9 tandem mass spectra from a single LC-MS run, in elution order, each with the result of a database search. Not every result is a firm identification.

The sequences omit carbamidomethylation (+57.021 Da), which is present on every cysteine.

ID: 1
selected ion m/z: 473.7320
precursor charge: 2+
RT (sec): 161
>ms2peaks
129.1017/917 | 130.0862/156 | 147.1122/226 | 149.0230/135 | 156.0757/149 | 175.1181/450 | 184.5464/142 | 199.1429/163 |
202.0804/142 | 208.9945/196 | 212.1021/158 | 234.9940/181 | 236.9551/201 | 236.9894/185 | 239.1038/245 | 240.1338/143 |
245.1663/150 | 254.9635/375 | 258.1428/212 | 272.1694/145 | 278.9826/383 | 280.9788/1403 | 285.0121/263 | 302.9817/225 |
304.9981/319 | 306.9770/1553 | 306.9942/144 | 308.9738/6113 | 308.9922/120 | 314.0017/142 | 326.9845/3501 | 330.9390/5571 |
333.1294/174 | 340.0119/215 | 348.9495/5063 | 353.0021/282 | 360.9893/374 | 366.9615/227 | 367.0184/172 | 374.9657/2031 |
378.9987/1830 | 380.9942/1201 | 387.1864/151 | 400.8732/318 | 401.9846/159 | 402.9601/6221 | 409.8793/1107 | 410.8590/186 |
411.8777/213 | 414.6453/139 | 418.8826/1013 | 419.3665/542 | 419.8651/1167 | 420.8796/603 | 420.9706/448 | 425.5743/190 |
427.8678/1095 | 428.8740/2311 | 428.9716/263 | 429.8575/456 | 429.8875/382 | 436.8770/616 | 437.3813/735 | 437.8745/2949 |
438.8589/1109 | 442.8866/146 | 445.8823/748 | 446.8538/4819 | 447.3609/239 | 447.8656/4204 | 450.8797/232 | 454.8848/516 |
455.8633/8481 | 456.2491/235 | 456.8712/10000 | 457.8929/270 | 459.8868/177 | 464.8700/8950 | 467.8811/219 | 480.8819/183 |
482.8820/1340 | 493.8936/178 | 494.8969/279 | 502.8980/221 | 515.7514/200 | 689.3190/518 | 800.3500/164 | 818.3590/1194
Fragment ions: no ion series assigned
Sequences that fit: no peptide assigned

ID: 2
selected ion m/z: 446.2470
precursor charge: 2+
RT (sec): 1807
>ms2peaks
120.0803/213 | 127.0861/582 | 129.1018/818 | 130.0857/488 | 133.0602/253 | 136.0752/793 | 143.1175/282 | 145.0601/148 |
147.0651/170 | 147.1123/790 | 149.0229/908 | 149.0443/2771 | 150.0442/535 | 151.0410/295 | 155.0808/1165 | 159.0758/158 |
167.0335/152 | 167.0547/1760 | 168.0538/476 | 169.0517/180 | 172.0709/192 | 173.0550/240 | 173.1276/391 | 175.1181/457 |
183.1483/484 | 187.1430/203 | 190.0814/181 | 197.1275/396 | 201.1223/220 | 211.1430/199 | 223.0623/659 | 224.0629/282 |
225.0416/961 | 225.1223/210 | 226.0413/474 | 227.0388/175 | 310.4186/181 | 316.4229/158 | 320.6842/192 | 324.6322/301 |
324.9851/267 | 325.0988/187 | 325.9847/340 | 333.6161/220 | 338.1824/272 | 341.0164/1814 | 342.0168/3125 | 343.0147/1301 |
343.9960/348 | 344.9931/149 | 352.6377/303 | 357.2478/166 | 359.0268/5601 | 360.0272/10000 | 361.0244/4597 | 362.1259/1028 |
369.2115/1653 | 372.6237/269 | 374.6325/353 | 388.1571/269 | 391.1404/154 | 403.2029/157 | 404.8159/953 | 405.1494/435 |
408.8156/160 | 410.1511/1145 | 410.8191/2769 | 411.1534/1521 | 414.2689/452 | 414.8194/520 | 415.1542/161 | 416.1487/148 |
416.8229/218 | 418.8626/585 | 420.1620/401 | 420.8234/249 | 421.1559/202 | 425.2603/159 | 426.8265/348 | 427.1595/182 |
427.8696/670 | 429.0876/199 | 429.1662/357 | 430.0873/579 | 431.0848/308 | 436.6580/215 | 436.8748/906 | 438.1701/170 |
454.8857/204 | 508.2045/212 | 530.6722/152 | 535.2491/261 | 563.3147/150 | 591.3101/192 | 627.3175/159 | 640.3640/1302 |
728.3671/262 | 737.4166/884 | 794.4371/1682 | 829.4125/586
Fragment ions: 147.1123 [y1 +K] | 357.2478 [y3 +PL] | 414.2689 [y4 +G] | 640.3640 [y6 +PE] | 320.6842 [y6^2] | 737.4166 [y7 +P] | 369.2115 [y7^2] | 794.4371 [y8 +G] | 155.0808 [b2 +PG] | 535.2491 [b6] | 129.1018 [y1-H2O] | 130.0857 [y1-NH3] | 127.0861 [a2]
Sequences that fit:
1. PGPPEGPLK (0.85)
Monoisotopic mass: 890.4862 Da; Explained intensity: 14%; Protein's organism: Mus musculus; Order not fixed by the main ion series: P4-E5, P7-L8

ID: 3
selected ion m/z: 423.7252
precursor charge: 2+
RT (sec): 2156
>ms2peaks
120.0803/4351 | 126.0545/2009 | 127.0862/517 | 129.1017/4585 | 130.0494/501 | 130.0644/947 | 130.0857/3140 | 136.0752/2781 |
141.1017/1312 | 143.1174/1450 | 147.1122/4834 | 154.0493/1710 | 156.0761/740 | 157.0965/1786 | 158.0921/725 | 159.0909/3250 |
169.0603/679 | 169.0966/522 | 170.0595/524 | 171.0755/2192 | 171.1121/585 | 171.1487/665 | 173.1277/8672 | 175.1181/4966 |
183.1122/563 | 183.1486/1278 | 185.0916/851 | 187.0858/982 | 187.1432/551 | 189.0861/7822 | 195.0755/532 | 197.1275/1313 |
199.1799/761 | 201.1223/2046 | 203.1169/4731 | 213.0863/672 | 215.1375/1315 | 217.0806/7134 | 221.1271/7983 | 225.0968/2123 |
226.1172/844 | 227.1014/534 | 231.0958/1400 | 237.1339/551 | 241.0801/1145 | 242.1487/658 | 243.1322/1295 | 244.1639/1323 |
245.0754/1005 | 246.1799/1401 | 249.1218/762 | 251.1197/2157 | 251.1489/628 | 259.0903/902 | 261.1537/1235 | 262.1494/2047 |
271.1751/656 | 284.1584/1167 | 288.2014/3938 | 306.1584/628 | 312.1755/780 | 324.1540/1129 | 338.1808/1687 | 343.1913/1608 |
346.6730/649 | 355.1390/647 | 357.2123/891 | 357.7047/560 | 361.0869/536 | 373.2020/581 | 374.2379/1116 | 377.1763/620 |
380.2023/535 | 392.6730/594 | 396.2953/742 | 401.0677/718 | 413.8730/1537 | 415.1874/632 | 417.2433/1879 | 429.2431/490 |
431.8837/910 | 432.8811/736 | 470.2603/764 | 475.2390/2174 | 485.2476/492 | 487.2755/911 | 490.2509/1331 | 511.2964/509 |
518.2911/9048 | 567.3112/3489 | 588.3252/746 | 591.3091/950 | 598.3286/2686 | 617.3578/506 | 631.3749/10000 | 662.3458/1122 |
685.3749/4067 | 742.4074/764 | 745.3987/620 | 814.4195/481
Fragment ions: 147.1122 [y1 +K] | 261.1537 [y2 +N] | 374.2379 [y3 +L] | 511.2964 [y4 +H] | 598.3286 [y5 +S] | 745.3987 [y6 +F] | 373.2020 [y6^2] | 249.1218 [b2 +TF] | 129.1017 [y1-H2O] | 130.0857 [y1-NH3] | 357.2123 [y3-NH3] | 221.1271 [a2] | 120.0803 [immonium F]
Sequences that fit:
1. TFSHLNK (0.85)
Monoisotopic mass: 845.4396 Da; Explained intensity: 19%; Protein's organism: Mus musculus; Peptide ends: one end was not made by the enzyme; Order not fixed by the main ion series: none

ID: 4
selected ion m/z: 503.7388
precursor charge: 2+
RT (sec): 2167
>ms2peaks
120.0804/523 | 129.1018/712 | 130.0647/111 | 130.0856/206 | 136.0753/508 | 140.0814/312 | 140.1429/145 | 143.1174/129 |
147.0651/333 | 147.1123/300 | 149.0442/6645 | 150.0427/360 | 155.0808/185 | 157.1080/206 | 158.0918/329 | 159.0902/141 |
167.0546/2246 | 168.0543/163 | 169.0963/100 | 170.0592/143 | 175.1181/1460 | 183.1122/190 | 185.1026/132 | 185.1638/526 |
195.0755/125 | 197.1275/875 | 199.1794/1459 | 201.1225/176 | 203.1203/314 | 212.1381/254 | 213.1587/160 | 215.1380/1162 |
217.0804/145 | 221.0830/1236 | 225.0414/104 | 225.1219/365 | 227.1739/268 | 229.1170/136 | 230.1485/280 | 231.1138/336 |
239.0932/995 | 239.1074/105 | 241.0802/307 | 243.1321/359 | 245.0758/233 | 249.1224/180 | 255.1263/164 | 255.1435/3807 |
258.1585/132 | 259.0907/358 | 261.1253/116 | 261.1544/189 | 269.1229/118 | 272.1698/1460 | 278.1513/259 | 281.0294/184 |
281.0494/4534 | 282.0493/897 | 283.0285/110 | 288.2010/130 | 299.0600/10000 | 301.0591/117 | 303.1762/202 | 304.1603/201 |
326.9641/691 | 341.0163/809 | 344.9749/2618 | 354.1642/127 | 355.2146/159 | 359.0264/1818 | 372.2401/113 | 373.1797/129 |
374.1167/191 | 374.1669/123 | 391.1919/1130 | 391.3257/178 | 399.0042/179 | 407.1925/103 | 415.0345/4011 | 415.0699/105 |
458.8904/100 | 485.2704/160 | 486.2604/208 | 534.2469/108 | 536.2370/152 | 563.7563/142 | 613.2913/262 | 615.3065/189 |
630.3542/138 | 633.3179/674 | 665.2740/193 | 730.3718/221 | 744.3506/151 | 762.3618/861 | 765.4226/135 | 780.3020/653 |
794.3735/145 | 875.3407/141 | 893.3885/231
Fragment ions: 147.1123 [y1 +K] | 278.1513 [y2 +M] | 407.1925 [y3 +E] | 536.2370 [y4 +E] | 665.2740 [y5 +E] | 780.3020 [y6 +D] | 893.3885 [y7 +I] | 227.1739 [b2 +LI] | 129.1018 [y1-H2O] | 130.0856 [y1-NH3] | 261.1253 [y2-NH3] | 199.1794 [a2]
Sequences that fit:
1. LIDEEEMK (0.90)
Monoisotopic mass: 1005.4689 Da; Explained intensity: 7%; Protein's organism: Mus musculus; Peptide ends: one end was not made by the enzyme; Order not fixed by the main ion series: none

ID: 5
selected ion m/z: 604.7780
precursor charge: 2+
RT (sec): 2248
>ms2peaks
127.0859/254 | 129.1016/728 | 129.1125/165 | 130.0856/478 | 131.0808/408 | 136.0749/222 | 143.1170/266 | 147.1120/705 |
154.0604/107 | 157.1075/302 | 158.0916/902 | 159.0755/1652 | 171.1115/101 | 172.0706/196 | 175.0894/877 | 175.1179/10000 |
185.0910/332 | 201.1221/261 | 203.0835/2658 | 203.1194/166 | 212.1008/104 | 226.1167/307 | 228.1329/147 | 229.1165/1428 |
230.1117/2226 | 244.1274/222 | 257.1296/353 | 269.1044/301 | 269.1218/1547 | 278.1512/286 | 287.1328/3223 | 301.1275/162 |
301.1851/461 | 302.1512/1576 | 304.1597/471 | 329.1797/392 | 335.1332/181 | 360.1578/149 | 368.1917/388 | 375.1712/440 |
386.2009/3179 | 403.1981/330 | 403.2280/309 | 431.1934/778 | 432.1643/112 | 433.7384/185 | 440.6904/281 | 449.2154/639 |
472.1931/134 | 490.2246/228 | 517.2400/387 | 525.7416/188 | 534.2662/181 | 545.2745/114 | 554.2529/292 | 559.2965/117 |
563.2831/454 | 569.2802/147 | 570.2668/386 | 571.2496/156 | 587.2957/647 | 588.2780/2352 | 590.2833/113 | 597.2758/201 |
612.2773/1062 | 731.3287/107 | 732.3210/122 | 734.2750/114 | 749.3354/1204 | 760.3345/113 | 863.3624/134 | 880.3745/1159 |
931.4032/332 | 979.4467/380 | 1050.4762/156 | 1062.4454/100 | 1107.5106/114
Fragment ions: 147.1120 [y1 +K] | 278.1512 [y2 +M] | 449.2154 [y4 +GN] | 612.2773 [y5 +Y] | 749.3354 [y6 +H] | 375.1712 [y6^2] | 880.3745 [y7 +M] | 440.6904 [y7^2] | 979.4467 [y8 +V] | 490.2246 [y8^2] | 1050.4762 [y9 +A] | 525.7416 [y9^2] | 554.2529 [y10^2 +G] | 159.0755 [b2 +TG] | 230.1117 [b3 +A] | 329.1797 [b4 +V] | 597.2758 [b6 +MH] | 760.3345 [b7 +Y] | 931.4032 [b9 +GN] | 1062.4454 [b10 +M] | 129.1016 [y1-H2O] | 130.0856 [y1-NH3] | 212.1008 [b3-H2O] | 131.0808 [a2] | 301.1851 [a4] | 569.2802 [a6] | 228.1329 [int(GAV)] | 302.1512 [int(AVM)] | 335.1332 [int(YGN)] | 432.1643 [int(MHY)] | 472.1931 [int(HYGN)] | 136.0749 [immonium Y]
Sequences that fit:
1. TGAVMHYGNMK (0.99)
Monoisotopic mass: 1207.5478 Da; Explained intensity: 32%; Peptide ends: one end was not made by the enzyme; Order not fixed by the main ion series: G8-N9

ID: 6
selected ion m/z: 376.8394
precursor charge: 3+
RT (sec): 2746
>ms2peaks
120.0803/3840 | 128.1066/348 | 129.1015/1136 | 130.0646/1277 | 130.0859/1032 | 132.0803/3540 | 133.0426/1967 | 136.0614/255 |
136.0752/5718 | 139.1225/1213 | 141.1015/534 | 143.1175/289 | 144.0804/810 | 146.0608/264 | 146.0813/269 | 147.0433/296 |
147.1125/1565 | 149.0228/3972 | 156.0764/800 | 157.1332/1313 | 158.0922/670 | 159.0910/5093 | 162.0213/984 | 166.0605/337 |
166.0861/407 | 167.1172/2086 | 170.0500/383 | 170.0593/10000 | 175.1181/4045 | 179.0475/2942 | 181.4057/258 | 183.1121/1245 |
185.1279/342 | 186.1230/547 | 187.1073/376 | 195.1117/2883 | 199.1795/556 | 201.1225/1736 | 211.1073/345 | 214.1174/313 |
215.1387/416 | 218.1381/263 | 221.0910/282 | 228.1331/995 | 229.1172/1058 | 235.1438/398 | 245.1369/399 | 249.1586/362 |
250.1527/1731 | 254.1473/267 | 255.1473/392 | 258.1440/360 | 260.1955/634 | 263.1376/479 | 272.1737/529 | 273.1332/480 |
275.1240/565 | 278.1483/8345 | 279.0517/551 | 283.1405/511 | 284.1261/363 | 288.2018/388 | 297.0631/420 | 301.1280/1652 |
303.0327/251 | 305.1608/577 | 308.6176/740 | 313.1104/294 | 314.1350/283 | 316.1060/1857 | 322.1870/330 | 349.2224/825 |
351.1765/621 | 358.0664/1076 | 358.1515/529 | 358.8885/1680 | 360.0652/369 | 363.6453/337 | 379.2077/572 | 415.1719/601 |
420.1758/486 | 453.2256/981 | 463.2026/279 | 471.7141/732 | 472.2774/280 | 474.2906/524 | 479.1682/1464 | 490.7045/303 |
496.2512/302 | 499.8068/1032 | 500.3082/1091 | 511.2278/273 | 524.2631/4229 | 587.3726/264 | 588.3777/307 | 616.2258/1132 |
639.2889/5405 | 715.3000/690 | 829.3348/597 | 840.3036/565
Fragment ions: 179.0475 [y1 +C] | 316.1060 [y2 +H] | 479.1682 [y3 +Y] | 616.2258 [y4 +H] | 308.6176 [y4^2] | 715.3000 [y5 +V] | 358.1515 [y5^2] | 829.3348 [y6 +N] | 415.1719 [y6^2] | 471.7141 [y7^2 +L] | 463.2026 [y7-NH3^2] | 496.2512 [b4-NH3] | 272.1737 [a2] | 133.0426 [immonium C(cam)] | 136.0752 [immonium Y] | 159.0910 [immonium W]
Sequences that fit:
1. WLNVHYHC (0.99)
Monoisotopic mass: 1127.4971 Da; Explained intensity: 21%; Protein's organism: Mus musculus; Peptide ends: one end was not made by the enzyme; Order not fixed by the main ion series: none

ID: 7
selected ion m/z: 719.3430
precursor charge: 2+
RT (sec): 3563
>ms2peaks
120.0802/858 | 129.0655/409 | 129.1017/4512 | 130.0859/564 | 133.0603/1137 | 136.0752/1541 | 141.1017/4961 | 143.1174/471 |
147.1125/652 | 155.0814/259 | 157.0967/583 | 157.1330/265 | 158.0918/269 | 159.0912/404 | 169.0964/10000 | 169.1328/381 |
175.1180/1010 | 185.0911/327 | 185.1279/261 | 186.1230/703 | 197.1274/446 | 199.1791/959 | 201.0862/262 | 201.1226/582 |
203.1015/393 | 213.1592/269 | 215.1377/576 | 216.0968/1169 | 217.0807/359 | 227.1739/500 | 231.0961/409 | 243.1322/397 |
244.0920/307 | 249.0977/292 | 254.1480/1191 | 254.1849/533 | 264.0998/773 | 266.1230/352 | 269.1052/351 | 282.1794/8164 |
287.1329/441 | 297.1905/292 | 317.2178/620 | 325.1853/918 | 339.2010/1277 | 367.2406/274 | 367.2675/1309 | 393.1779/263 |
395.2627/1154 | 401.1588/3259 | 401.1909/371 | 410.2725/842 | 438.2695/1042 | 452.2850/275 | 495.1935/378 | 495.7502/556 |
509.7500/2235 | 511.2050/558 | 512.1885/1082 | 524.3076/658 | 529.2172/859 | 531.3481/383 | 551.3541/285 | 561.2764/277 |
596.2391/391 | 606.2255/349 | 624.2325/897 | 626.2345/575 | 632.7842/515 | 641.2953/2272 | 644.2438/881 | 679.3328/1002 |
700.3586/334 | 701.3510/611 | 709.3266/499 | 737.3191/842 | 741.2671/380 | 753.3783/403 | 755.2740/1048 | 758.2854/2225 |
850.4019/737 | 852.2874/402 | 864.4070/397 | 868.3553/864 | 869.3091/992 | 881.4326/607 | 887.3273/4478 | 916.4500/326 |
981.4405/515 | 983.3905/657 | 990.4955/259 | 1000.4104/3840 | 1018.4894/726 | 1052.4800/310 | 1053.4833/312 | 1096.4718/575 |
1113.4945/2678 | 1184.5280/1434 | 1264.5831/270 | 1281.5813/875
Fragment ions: 133.0603 [y1 +N] | 264.0998 [y2 +M] | 401.1588 [y3 +H] | 529.2172 [y4 +Q] | 644.2438 [y5 +D] | 758.2854 [y6 +N] | 887.3273 [y7 +E] | 1000.4104 [y8 +I] | 1113.4945 [y9 +L] | 1184.5280 [y10 +A] | 1281.5813 [y11 +P] | 641.2953 [y11^2] | 157.0967 [b2 +GV] | 254.1480 [b3 +P] | 325.1853 [b4 +A] | 438.2695 [b5 +L] | 551.3541 [b6 +I] | 511.2050 [y4-H2O] | 512.1885 [y4-NH3] | 626.2345 [y5-H2O] | 869.3091 [y7-H2O] | 983.3905 [y8-NH3] | 1096.4718 [y9-NH3] | 632.7842 [y11-NH3^2] | 129.1017 [a2] | 297.1905 [a4] | 410.2725 [a5] | 282.1794 [int(PAL)] | 395.2627 [int(PALI)] | 495.1935 [int(NDQH)] | 524.3076 [int(PALIE)]
Sequences that fit:
1. GVPALIENDQHMN (0.99)
Monoisotopic mass: 1436.6718 Da; Explained intensity: 49%; Protein's organism: Mus musculus; Peptide ends: one end was not made by the enzyme; Order not fixed by the main ion series: G1-V2

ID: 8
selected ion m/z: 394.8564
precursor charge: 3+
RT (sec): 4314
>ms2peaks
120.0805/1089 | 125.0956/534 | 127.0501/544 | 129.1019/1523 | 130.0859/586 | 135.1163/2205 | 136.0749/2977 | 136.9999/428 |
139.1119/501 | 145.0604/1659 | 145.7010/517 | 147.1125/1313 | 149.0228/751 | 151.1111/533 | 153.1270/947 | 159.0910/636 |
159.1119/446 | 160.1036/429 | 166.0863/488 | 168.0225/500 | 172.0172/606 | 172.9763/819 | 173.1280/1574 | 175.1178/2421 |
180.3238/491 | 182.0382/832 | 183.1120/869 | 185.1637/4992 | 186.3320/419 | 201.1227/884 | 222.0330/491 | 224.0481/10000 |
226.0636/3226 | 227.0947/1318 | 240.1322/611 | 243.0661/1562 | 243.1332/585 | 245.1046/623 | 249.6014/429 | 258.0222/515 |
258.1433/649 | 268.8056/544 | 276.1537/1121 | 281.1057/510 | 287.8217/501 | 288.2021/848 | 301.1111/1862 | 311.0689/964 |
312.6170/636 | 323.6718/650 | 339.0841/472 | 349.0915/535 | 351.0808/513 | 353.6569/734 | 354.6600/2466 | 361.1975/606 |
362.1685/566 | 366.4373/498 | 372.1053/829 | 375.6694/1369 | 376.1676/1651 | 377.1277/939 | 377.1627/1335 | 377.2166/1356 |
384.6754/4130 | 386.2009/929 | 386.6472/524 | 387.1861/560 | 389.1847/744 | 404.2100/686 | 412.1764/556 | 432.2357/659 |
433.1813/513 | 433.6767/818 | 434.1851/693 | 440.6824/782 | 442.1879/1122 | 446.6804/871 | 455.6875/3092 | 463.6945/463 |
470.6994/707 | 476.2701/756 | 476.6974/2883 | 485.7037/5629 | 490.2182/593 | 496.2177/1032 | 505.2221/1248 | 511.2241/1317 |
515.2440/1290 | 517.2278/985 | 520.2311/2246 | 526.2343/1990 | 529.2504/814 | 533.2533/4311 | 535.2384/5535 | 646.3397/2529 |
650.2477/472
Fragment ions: 175.1178 [y1 +R] | 361.1975 [y2 +W] | 432.2357 [y3 +A] | 442.1879 [y7^2] | 485.7037 [y8^2 +S] | 535.2384 [y9^2 +V] | 529.2504 [y4-NH3] | 433.1813 [y7-H2O^2] | 433.6767 [y7-NH3^2] | 476.6974 [y8-H2O^2] | 526.2343 [y9-H2O^2] | 185.1637 [a2] | 389.1847 [parent-NH3^3] | 159.0910 [immonium W]
Sequences that fit:
1. LVSDIANAWR and a calcium ion in place of two protons (+37.947 Da), position not fixed by the fragments (0.90)
Protein's organism: Mus musculus

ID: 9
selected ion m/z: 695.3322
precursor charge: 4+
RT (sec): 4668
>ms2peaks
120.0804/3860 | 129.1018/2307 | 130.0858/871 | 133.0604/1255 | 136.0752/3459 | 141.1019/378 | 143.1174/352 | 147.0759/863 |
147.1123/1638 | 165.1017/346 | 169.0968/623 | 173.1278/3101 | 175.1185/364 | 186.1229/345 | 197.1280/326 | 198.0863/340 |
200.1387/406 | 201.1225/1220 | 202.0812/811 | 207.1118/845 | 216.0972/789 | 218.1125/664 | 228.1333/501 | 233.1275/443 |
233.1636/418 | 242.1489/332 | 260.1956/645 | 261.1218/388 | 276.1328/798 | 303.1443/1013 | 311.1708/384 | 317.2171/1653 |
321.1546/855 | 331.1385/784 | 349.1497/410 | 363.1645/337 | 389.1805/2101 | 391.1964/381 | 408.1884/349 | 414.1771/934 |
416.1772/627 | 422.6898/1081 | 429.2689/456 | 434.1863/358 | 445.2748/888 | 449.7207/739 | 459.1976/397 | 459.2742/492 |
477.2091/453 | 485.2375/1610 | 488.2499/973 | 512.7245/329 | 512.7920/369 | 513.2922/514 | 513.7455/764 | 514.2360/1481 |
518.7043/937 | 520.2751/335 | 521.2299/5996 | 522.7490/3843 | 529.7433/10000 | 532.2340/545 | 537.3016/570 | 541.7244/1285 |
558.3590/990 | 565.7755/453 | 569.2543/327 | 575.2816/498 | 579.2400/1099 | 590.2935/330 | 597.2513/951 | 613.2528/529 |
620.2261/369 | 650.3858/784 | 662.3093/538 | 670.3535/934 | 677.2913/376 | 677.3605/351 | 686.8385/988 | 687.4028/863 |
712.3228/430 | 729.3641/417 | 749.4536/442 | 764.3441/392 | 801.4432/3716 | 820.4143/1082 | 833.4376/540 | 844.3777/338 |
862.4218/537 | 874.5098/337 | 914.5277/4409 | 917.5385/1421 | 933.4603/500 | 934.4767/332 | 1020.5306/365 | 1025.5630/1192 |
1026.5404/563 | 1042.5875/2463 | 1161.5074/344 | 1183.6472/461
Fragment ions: 147.1123 [y1 +K] | 260.1956 [y2 +L] | 537.3016 [y4 +YN] | 650.3858 [y5 +L] | 749.4536 [y6 +V] | 917.5385 [y8 +PA] | 459.2742 [y8^2] | 1183.6472 [y10 +HE] | 833.4376 [y14^2] | 934.4767 [y16^2 +AM] | 520.2751 [b4] | 764.3441 [b6 +ED] | 677.2913 [b17^3] | 129.1018 [y1-H2O] | 130.0858 [y1-NH3] | 389.1805 [b3-H2O] | 136.0752 [immonium Y]
Sequences that fit:
1. YDKIEDM[Oxidation]AMMTHLHEPAVLYNLK (0.90)
Monoisotopic mass: 2777.3227 Da; Explained intensity: 17%; Order not fixed by the main ion series: Y1-I4, E5-D6, A8-M9, M10-L13, H14-E15, P16-A17, Y20-N21

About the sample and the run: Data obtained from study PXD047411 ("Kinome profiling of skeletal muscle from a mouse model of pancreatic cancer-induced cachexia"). Biological source: Mus musculus. The study examines how pancreatic cancer-induced cachexia changes the active kinome of skeletal muscle. Mice received orthotopic pancreatic cancer cells or a sham surgery. Quadriceps muscle was collected when tumour-bearing mice showed cachexia and was profiled by kinase inhibitor bead enrichment and LC-MS/MS. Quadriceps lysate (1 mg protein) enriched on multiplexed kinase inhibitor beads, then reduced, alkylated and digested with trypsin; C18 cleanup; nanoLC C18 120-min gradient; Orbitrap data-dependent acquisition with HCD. Sample conditions: strain: C57BL/6J; material: quadriceps muscle; extract: multiplexed kinase inhibitor bead enrichment. The protease here was trypsin. Fragmentation: HCD; instrument: Q Exactive HF.